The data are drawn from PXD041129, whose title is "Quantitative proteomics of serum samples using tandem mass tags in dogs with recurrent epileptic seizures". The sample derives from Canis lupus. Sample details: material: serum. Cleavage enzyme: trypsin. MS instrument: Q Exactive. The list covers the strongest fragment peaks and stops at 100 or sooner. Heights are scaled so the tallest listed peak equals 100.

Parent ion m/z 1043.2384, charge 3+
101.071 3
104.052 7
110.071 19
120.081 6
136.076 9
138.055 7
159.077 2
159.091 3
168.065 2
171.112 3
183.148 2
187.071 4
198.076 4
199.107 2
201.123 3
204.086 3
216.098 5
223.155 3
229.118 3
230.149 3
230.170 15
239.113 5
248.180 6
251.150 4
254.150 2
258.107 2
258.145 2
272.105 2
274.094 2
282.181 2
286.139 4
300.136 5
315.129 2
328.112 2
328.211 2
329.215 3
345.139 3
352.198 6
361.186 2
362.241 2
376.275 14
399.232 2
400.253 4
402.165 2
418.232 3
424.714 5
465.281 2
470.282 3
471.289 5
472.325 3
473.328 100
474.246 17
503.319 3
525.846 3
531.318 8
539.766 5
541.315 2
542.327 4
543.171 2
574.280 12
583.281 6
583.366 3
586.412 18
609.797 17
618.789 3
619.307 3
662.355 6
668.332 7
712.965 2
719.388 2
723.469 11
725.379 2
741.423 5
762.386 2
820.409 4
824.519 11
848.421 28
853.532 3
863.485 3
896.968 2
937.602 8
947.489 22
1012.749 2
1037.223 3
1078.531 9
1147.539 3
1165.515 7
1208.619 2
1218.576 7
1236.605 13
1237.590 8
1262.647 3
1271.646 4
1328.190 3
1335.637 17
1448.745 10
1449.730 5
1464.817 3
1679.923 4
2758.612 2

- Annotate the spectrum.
  m/z 101.071: imm Q
m/z 104.052: imm M
m/z 110.071: imm H
m/z 159.077: int. SA
m/z 171.112: int. AV
m/z 187.071: int. GE
m/z 201.123: int. LS
m/z 216.098: int. SQ
m/z 223.155: int. HL-CO
m/z 229.118: int. EV
m/z 230.170: intact tag
m/z 239.113: int. TH
m/z 251.150: int. HL
m/z 258.107: int. QE
m/z 258.145: int. SAV
m/z 286.139: int. GEV
m/z 315.129: int. QEG
m/z 345.139: int. SQE
m/z 352.198: int. LTH
m/z 362.241: y4++
m/z 376.275: y1+
m/z 402.165: int. SQEG
m/z 418.232: b2+
m/z 465.281: int. ILTH
m/z 473.328: y2+
m/z 503.319: a3+
m/z 525.846: y7++
m/z 531.318: b3+
m/z 583.366: y8++
m/z 586.412: y3+
m/z 662.355: b4+
m/z 723.469: y4+
m/z 824.519: y5+
m/z 848.421: b6+
m/z 937.602: y6+
m/z 947.489: b7+
m/z 1037.223: precursor-H2O+++
m/z 1078.531: b8+
m/z 1147.539: b9-H2O+
m/z 1218.576: b10-H2O+
m/z 1236.605: b10+
m/z 1262.647: b22-H2O++
m/z 1271.646: b22++
m/z 1328.190: b23++
m/z 1448.745: b12+

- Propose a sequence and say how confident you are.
  (tmt)-GMLMGEVMSAVLSQEGIDILTHLPK(tmt) (99%)

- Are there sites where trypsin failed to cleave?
  Count: 0.

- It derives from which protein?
  Complement C5 (C5, A0A8I3NVC1), residues 981 to 1005 (shared; other genes: 1).

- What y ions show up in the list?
  y1, y2, y3, y4, y5, y6, y7 and y8.